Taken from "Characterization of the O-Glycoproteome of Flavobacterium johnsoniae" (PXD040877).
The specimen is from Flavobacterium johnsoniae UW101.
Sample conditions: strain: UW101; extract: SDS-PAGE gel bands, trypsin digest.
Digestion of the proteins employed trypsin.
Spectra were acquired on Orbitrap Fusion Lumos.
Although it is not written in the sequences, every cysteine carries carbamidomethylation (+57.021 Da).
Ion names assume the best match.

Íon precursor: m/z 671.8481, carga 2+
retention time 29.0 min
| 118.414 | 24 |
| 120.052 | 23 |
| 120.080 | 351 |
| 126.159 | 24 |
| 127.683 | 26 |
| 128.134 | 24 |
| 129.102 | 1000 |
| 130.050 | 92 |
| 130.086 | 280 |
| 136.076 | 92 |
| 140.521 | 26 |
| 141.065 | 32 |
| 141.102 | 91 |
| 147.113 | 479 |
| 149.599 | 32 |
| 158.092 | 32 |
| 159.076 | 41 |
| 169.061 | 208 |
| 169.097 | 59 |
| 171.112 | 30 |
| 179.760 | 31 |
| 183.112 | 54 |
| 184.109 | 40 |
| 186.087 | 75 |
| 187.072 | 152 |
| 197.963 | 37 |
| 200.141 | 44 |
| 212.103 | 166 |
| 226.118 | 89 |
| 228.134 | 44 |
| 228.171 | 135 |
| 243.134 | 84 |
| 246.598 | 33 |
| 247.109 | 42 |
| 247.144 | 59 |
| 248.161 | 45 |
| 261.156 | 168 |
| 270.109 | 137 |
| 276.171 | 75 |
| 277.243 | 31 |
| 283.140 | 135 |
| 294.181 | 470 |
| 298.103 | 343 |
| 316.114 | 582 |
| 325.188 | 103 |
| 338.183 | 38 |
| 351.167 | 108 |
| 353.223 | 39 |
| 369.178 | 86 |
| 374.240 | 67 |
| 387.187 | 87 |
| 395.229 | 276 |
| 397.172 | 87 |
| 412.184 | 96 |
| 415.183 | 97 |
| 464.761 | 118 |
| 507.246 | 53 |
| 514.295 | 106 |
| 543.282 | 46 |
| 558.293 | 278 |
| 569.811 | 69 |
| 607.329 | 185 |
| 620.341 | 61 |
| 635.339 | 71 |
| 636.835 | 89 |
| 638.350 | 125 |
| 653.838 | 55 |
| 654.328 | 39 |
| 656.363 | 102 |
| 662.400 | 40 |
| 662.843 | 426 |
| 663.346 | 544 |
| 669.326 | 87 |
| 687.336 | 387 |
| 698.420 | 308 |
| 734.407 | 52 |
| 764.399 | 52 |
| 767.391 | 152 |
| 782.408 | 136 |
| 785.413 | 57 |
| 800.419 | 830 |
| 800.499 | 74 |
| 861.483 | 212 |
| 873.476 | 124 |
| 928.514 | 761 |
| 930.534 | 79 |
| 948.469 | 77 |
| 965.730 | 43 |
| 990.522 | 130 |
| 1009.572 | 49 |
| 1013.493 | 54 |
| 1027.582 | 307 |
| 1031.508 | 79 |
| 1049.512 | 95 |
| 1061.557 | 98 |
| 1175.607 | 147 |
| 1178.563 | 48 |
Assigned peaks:
120.08: Imm-F
129.10: y1-H2O
130.09: y1-NH3
136.08: Imm-Y
147.11: y1
159.08: a2
169.06: b2-H2O
187.07: b2
228.17: VK internal
243.13: IE internal
276.17: y2-H2O
294.18: y2
298.10: b3-H2O
316.11: b3
387.19: a4
395.23: y3
397.17: b4-H2O
412.18: YTF internal
415.18: b4
464.76: y7 2+
507.25: IEYT internal
514.30: y8 2+
543.28: b5
558.29: y4
569.81: y9-H2O 2+
607.33: y10 2+
638.35: b6-H2O
656.36: b6
662.84: precursor-H2O 2+
663.35: precursor-H2O 2+ iso1
669.33: y5-H2O
687.34: y5
767.39: b7-H2O
782.41: y6-H2O
800.42: y6
928.51: y7
948.47: b8
1009.57: y8-H2O
1027.58: y8
1031.51: b9-H2O
1049.51: b9
What it could be:
  EGEVKIEYTFK, probability 0.99
Modifications: none | Formula: C62H95N13O20 | Precursor error: +0.0 ppm | Bonds covered: 10 of 10 | Source protein: YD repeat protein (Fjoh_0606, A5FMC0) | Protein positions: 644-654 | Species: Flavobacterium johnsoniae
Likely co-fragmented peptide: APNAEYPNIINK/2 at m/z 672.35, with b2 169.10, y2 261.16, b3 283.14, y3 374.24, y6 698.42, y7 861.48, y8 990.52, y9 1061.56, y10 1175.61